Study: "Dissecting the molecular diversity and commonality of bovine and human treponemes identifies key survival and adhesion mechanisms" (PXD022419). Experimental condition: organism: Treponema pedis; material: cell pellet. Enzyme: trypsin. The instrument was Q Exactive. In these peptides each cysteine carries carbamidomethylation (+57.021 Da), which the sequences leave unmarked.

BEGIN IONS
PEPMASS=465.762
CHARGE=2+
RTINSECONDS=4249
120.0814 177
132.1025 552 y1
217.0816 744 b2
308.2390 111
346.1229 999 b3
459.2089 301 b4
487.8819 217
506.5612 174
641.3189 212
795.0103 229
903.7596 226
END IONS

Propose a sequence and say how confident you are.
TDEILNIL (98%)

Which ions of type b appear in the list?
b2, b3 and b4.

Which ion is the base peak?
Identity of m/z 346.1229: b3 - the first 3 residues (TDE), charge 1+.

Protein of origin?
Methyl-accepting chemotaxis protein (TPE_1165, S5ZU23, Treponema pedis), residues 542 to 549; number of other genes with the same peptide: 1.